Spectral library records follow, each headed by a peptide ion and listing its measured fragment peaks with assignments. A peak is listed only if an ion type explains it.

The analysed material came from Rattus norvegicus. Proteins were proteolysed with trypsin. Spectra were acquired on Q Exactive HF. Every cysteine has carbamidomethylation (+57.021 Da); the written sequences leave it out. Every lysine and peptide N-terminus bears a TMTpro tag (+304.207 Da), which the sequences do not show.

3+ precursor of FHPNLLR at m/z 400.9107
110.071 100 imm(H)
120.081 14 imm(F)
175.119 9 y1
212.103 4 int PN
288.203 3 y2
305.214 16 tag ion
325.187 5 int PNL
424.288 20 a1
452.283 67 b1
515.330 7 y4
561.347 24 a2
589.341 31 b2
612.383 7 y5
P(correct): 95%

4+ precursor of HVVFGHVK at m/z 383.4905
110.071 100 imm(H)
120.081 9 imm(F)
167.093 13 int GH-CO
171.149 6 int VV-CO
195.087 10 int GH
199.144 2 int VV
209.140 5 int HV-CO
221.640 28 b1 2+
237.134 4 int HV
294.156 3 int GHV
305.214 21 tag ion
342.156 12 int FGH
414.278 20 a1
441.225 9 int VFGH
442.273 80 b1
451.320 68 y1
513.346 7 a2
541.341 36 b2
550.388 36 y2
640.410 17 b3
687.447 19 y3
744.468 16 y4
787.478 8 b4
844.499 18 b5
891.536 12 y5
953.563 16 a6
981.559 3 b6
990.605 6 y6
P(correct): 99%